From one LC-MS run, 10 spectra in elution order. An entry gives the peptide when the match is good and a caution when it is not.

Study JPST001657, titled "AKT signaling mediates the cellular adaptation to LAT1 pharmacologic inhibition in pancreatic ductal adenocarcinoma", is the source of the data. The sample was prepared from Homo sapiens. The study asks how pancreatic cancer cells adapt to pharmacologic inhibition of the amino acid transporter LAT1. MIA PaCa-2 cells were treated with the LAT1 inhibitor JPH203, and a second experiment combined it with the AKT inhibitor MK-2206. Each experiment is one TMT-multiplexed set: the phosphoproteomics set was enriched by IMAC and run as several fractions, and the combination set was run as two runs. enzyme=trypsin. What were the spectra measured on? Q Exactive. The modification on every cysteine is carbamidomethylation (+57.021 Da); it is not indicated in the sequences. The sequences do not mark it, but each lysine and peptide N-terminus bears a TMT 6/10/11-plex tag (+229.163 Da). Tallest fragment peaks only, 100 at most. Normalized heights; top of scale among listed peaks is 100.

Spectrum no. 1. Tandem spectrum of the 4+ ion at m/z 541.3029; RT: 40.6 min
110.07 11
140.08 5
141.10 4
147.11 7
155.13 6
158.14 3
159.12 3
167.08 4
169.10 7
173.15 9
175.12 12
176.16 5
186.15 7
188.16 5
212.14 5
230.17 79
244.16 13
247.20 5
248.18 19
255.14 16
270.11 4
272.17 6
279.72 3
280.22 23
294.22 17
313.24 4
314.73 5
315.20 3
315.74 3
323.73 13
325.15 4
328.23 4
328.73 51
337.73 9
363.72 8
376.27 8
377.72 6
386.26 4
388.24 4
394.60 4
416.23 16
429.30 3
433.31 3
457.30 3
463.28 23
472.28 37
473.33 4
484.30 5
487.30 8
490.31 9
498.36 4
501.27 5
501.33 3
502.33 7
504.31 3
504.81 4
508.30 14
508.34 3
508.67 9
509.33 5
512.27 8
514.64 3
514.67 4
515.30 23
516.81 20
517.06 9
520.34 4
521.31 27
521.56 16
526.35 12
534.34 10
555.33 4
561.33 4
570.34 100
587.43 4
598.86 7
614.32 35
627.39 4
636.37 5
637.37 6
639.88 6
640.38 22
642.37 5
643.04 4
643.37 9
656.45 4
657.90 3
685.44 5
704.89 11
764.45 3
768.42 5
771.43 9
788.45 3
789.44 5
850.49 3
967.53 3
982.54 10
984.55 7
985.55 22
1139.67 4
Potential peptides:
1. KS[+79.9663]PGDPAKPASSPR | 90%
Chemical formula: C83[13C]12H160N22[15N]3O29P
Error: -1.9 ppm
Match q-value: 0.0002
Order taken from the database: P3-D5, P6-K8, P9-S12
Peaks accounted for: 175.12: y1; 272.17: y2; 614.32: y6; 1139.67: y9; 570.34: y9(2+); 704.89: y12(2+); 587.43: b1; 294.22: b1(2+); 377.72: b2(2+); 512.27: b5(2+); 255.14: y2-17; 561.33: y9-18(2+); 656.45: b2-98; 328.73: b2-98(2+); 463.28: b5-98(2+); 516.81: p-98(4+); 270.11: int. PGD; 526.35: int. PAK; 230.17: whole tag; 517.06: p-98(4+) 13C

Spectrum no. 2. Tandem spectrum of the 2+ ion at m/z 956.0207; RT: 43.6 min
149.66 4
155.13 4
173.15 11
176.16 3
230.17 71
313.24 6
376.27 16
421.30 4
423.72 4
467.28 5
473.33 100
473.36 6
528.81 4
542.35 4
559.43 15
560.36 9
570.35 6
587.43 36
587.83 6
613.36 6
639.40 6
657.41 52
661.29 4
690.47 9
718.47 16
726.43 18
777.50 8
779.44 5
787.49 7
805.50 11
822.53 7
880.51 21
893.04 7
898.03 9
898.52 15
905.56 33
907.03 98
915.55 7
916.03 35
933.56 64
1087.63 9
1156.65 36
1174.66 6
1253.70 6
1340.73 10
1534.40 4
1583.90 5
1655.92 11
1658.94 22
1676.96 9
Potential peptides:
1. KMSQPGS[+79.9663]PSPK | 90%
2. KMSQPGSPS[+79.9663]PK | 10%
Too few site-determining ions to place the modification firmly.
Chemical formula: C72[13C]12H143N17[15N]3O25PS
Error: -1.9 ppm
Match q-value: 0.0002
Order taken from the database: P5-G6
Peaks accounted for (top candidate): 376.27: y1; 473.33: y2; 560.36: y3; 657.41: y4; 587.43: b1; 718.47: b2; 805.50: b3; 933.56: b4; 1087.63: b6; 542.35: y3-18; 639.40: y4-18; 726.43: y5-98; 880.51: y7-98; 787.49: b3-18; 915.55: b4-18; 1156.65: b7-98; 1253.70: b8-98; 1340.73: b9-98; 559.43: a1; 690.47: a2; 777.50: a3; 905.56: a4; 907.03: p-98(2+); 230.17: whole tag

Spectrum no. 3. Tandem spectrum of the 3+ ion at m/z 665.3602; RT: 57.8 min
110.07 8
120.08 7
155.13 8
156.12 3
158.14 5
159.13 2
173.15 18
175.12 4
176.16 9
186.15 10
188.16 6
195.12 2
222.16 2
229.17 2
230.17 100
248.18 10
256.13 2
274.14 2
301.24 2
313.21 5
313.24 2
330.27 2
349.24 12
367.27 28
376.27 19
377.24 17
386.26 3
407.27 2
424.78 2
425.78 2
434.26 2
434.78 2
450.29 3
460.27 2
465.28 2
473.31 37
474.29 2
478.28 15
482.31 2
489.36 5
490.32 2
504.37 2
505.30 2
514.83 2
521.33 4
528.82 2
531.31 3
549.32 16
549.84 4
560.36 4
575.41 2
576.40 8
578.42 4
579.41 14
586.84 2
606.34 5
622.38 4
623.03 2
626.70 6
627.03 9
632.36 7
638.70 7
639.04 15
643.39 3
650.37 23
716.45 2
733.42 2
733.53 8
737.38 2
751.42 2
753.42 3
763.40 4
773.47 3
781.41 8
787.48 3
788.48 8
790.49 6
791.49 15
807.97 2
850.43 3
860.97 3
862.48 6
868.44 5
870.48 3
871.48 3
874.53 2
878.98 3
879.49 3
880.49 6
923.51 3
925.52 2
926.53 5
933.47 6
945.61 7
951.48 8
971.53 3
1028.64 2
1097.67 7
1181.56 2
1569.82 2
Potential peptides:
1. FTATMST[+79.9663]PDKK | 99%
Chemical formula: C77[13C]12H148N16[15N]3O27PS
Error: +1.2 ppm
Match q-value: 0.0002
Order taken from the database: none
Peaks accounted for: 376.27: y1; 733.53: y2; 367.27: y2(2+); 424.78: y3(2+); 945.61: y4; 473.31: y4(2+); 377.24: b1; 478.28: b2; 549.32: b3; 650.37: b4; 781.41: b5; 868.44: b6; 1028.64: y5-98; 514.83: y5-98(2+); 460.27: b2-18; 531.31: b3-18; 632.36: b4-18; 763.40: b5-18; 850.43: b6-18; 951.48: b7-98; 349.24: a1; 450.29: a2; 521.33: a3; 622.38: a4; 753.42: a5; 256.13: int. TAT-18; 274.14: int. TAT; 120.08: Imm-F; 230.17: whole tag

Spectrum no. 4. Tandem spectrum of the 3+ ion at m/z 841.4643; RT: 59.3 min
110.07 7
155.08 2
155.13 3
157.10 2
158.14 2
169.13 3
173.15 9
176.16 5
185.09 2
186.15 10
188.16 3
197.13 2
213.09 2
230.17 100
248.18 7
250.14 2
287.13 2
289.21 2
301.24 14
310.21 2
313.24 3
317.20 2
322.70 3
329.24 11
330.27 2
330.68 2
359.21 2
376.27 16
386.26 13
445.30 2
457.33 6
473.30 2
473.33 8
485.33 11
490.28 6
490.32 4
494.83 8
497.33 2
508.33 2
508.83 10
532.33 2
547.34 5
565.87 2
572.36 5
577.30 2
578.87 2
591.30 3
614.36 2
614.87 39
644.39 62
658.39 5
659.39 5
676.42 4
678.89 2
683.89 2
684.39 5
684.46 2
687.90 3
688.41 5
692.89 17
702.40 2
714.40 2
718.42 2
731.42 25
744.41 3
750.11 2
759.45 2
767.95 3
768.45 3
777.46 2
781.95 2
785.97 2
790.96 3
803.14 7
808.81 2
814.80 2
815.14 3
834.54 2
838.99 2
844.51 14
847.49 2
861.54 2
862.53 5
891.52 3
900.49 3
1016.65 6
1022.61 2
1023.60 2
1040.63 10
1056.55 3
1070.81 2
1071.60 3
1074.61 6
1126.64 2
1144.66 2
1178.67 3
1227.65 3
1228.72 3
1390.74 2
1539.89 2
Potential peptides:
1. VGVSSKPDSS[+79.9663]PVLSPGNK | 98%
Chemical formula: C99[13C]12H188N24[15N]3O36P
Error: -2.0 ppm
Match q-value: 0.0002
Order taken from the database: P7-D8, P11-V12
Peaks accounted for: 376.27: y1; 490.32: y2; 547.34: y3; 644.39: y4; 322.70: y4(2+); 731.42: y5; 844.51: y6; 1040.63: y8; 329.24: b1; 386.26: b2; 485.33: b3; 572.36: b4; 659.39: b5; 1016.65: b6; 508.83: b6(2+); 1228.72: b8; 614.87: b8(2+); 658.39: b9(2+); 714.40: y5-17; 1022.61: y8-18; 1023.60: y8-17; 692.89: b10-98(2+); 790.96: b12-98(2+); 847.49: b13-98(2+); 301.24: a1; 457.33: a3; 808.81: p-98(3+); 155.08: int. PG; 157.10: int. GV; 169.13: int. PV-28; 185.09: int. SP; 197.13: int. PV; 213.09: int. PD; 310.21: int. PVL; 445.30: int. SK; 532.33: int. SSK; 230.17: whole tag

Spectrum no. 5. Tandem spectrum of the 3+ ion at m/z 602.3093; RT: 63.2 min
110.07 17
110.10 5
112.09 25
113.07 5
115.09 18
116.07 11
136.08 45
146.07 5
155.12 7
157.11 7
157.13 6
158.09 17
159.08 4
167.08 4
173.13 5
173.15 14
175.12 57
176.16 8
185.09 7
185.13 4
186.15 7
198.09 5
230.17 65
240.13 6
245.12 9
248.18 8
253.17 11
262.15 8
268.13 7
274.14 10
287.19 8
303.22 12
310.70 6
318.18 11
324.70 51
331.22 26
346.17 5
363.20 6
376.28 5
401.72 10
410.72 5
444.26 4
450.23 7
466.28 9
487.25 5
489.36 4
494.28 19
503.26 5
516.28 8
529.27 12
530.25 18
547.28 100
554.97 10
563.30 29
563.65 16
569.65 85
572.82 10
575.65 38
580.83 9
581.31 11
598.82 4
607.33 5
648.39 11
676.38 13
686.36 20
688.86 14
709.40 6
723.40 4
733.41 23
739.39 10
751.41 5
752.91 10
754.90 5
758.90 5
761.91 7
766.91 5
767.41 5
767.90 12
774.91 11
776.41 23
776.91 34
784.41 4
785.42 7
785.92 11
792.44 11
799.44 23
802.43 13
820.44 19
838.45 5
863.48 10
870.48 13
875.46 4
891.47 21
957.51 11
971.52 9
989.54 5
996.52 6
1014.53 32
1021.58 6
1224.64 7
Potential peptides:
1. TYS[+79.9663]LGSALRPSTSR | 99%
Chemical formula: C71[13C]4H127N21[15N]O27P
Error: -1.2 ppm
Order taken from the database: G5-S6, A7-R9
Peaks accounted for: 175.12: y1; 262.15: y2; 363.20: y3; 450.23: y4; 547.28: y5; 274.14: y5(2+); 444.26: y8(2+); 516.28: y10(2+); 572.82: y11(2+); 331.22: b1; 494.28: b2; 157.11: y1-18; 158.09: y1-17; 245.12: y2-17; 346.17: y3-17; 529.27: y5-18; 530.25: y5-17; 686.36: y6-17; 799.44: y7-17; 870.48: y8-17; 957.51: y9-17; 1014.53: y10-17; 607.33: y12-98(2+); 688.86: y13-98(2+); 563.30: b3-98; 676.38: b4-98; 733.41: b5-98; 820.44: b6-98; 891.47: b7-98; 580.83: b9-98(2+); 723.40: b12-98(2+); 766.91: b13-98(2+); 303.22: a1; 466.28: a2; 569.65: p-98(3+); 157.13: int. AL-28; 159.08: int. SA; 167.08: int. PS-18; 185.09: int. PS; 185.13: int. AL; 112.09: Imm-R-17; 136.08: Imm-Y; 230.17: whole tag; 767.41: b13-98(2+) 13C

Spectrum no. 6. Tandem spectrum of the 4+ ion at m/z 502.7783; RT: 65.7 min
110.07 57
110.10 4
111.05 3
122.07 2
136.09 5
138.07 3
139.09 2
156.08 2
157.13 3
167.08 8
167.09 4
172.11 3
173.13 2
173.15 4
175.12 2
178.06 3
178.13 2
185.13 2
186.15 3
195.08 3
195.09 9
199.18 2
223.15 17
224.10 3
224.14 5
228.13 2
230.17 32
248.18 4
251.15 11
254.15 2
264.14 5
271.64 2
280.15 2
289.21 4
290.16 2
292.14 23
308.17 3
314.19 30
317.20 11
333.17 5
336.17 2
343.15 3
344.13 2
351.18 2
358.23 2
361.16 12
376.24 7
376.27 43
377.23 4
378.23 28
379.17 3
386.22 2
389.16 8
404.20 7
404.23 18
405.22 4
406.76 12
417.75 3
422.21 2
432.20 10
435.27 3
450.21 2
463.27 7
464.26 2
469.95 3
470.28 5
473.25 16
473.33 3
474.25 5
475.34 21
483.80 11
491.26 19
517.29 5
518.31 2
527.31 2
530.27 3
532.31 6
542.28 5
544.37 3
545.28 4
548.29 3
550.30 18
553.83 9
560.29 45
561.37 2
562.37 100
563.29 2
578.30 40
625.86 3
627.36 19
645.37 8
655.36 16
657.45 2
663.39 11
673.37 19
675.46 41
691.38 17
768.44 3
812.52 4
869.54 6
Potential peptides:
1. SSSSLLAS[+79.9663]PGHISVK | 99%
Chemical formula: C79[13C]8H149N20[15N]2O29P
Error: +1.7 ppm
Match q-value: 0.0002
Order taken from the database: L6-S8
Peaks accounted for: 376.27: y1; 475.34: y2; 562.37: y3; 675.46: y4; 812.52: y5; 406.76: y5(2+); 869.54: y6; 435.27: y6(2+); 483.80: y7(2+); 317.20: b1; 404.23: b2; 491.26: b3; 578.30: b4; 691.38: b5; 544.37: y3-18; 657.45: y4-18; 518.31: y8-98(2+); 553.83: y9-98(2+); 386.22: b2-18; 473.25: b3-18; 560.29: b4-18; 673.37: b5-18; 289.21: a1; 376.24: a2; 463.27: a3; 550.30: a4; 663.39: a5; 157.13: int. LA-28; 167.09: int. GH-28; 185.13: int. LA; 195.09: int. GH; 223.15: int. HI-28; 251.15: int. HI; 292.14: int. PGH; 308.17: int. GHI; 405.22: int. PGHI; 110.07: Imm-H; 230.17: whole tag

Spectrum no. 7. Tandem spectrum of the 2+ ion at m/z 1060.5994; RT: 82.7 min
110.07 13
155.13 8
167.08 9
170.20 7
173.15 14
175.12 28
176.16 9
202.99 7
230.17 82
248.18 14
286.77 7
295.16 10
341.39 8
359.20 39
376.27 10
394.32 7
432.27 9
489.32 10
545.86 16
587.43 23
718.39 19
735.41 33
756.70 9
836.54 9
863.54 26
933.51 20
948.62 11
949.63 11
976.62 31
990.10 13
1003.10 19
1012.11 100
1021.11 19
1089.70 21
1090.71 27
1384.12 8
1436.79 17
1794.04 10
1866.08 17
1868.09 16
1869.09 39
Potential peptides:
1. KFELLPTPPLS[+79.9663]PSR | 95%
Chemical formula: C90[13C]8H161N20[15N]2O27P
Error: -0.3 ppm
Order taken from the database: F2-E3, P6-S11, P12-S13
Peaks accounted for: 175.12: y1; 359.20: y3; 587.43: b1; 863.54: b3; 976.62: b4; 1089.70: b5; 735.41: y7-98; 933.51: y9-98; 948.62: a4; 230.17: whole tag; 949.63: a4 13C; 1090.71: b5 13C

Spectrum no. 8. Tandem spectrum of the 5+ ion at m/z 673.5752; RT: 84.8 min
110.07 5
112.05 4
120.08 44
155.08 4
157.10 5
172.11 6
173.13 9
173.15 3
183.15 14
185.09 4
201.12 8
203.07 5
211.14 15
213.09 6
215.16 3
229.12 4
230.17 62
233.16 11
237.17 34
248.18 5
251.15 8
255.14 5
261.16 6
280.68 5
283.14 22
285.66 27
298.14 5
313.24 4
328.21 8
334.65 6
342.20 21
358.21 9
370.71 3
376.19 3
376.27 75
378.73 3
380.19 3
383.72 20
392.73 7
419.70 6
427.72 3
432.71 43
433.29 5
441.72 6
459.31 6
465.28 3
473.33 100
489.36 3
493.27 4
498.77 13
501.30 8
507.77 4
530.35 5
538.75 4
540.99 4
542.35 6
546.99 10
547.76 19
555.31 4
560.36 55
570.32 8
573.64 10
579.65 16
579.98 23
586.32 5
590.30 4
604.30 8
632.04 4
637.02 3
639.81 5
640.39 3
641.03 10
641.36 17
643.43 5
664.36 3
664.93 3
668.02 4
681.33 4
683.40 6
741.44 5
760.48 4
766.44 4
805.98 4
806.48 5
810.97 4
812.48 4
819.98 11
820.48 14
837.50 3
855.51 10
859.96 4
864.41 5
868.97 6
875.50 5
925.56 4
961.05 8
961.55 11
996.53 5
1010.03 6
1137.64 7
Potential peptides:
1. RDS[+79.9663]ITPDIATKPGQPLFLDSISPK | 99%
Chemical formula: C140[13C]12H251N33[15N]3O46P
Error: -1.9 ppm
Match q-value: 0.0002
Order taken from the database: R1-D2, I4-T5, P6-D7, T10-K11, P12-Q14, P15-L18, S20-I21
Peaks accounted for: 376.27: y1; 473.33: y2; 237.17: y2(2+); 560.36: y3; 280.68: y3(2+); 760.48: y5; 875.50: y6; 501.30: b2; 251.15: b2(2+); 334.65: b3(2+); 441.72: b5(2+); 547.76: b7(2+); 604.30: b8(2+); 639.81: b9(2+); 868.97: b11(2+); 579.65: b11(3+); 1010.03: b14(2+); 542.35: y3-18; 570.32: b3-98; 285.66: b3-98(2+); 683.40: b4-98; 342.20: b4-98(2+); 864.41: b5-18; 392.73: b5-98(2+); 432.71: b5-18(2+); 996.53: b7-98; 498.77: b7-98(2+); 538.75: b7-18(2+); 555.31: b8-98(2+); 681.33: b10-18(2+); 819.98: b11-98(2+); 859.96: b11-18(2+); 961.05: b14-98(2+); 155.08: int. PG; 157.10: int. SP-28; 173.13: int. SI-28; 183.15: int. PL-28; 185.09: int. SP; 201.12: int. SI; 203.07: int. DS; 211.14: int. PL; 213.09: int. PD; 229.12: int. DI; 233.16: int. LF-28; 261.16: int. LF; 283.14: int. PGQ; 358.21: int. PLF; 376.19: int. FLD; 380.19: int. PGQP; 459.31: int. TK; 493.27: int. PGQPL; 530.35: int. ATK; 586.32: int. PLFLD; 640.39: int. KPGQ; 643.43: int. IATK; 855.51: int. PDIATK; 120.08: Imm-F; 230.17: whole tag; 579.98: b11(3+) 13C; 820.48: b11-98(2+) 13C; 961.55: b14-98(2+) 13C

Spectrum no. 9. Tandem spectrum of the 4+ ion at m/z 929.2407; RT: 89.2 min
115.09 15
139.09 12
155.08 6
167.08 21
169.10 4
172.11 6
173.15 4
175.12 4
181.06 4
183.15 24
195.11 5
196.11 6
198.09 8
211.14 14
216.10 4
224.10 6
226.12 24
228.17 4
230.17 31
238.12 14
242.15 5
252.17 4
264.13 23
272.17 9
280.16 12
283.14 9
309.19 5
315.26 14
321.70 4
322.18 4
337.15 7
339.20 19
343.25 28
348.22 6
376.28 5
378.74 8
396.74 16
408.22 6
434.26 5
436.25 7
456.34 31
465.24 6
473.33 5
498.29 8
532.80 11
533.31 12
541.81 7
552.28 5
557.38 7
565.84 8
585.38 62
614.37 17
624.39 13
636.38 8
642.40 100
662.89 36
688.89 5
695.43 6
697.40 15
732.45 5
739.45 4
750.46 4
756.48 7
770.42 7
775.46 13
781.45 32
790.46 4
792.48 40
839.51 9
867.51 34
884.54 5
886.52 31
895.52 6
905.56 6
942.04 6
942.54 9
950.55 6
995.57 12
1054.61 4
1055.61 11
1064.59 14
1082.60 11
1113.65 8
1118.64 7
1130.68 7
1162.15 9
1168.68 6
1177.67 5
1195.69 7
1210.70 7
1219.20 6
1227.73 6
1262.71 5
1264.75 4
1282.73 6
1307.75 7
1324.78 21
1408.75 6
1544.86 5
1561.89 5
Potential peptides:
1. ILEGPQQSLSGS[+79.9663]PLQPIPAS[+79.9663]PPPQIPPGLRPR | 95%
Chemical formula: C158[13C]4H268N43[15N]O51P2
Error: +0.7 ppm
Order taken from the database: G11-S20, P23-Q24, P27-R30
Peaks accounted for: 175.12: y1; 272.17: y2; 695.43: y6; 348.22: y6(2+); 792.48: y7; 396.74: y7(2+); 905.56: y8; 1130.68: y10; 565.84: y10(2+); 1227.73: y11; 614.37: y11(2+); 1324.78: y12; 662.89: y12(2+); 343.25: b1; 456.34: b2; 585.38: b3; 642.40: b4; 739.45: b5; 867.51: b6; 995.57: b7; 1082.60: b8; 1195.69: b9; 1282.73: b10; 775.46: y7-17; 1113.65: y10-17; 1210.70: y11-17; 1307.75: y12-17; 697.40: y13-98(2+); 1561.89: y15-98; 781.45: y15-98(2+); 886.52: y17-98(2+); 950.55: y18-98(2+); 1055.61: y20-98(2+); 624.39: b4-18; 1064.59: b8-18; 1177.67: b9-18; 1408.75: b12-98; 315.26: a1; 557.38: a3; 839.51: a6; 1054.61: a8; 155.08: int. GP; 169.10: int. PA; 183.15: int. PL-28; 195.11: int. PP; 198.09: int. QS-18; 211.14: int. PL; 216.10: int. QS; 226.12: int. PQ; 242.15: int. LQ; 283.14: int. GPQ; 339.20: int. PLQ; 436.25: int. PLQP; 533.31: int. PPPQI; 230.17: whole tag

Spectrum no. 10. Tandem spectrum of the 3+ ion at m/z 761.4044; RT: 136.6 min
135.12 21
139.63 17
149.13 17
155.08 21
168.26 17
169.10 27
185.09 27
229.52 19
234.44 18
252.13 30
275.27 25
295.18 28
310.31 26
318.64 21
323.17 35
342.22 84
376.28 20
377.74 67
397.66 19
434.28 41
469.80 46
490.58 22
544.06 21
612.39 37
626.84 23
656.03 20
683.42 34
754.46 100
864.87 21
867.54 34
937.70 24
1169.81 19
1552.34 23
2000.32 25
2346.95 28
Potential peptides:
1. TPALAALAALGAPGPAPTAASS[+79.9663]P | 45%
2. TPALAALAALGAPGPAPT[+79.9663]AASSP | 5%
3. TPALAALAALGAPGPAPTAAS[+79.9663]SP | 5%
Too few site-determining ions to place the modification firmly.
Peaks accounted for (top candidate): 612.39: b4; 683.42: b5; 754.46: b6; 867.54: b7; 185.09: y2-98; 252.13: int. PGP; 323.17: int. APGP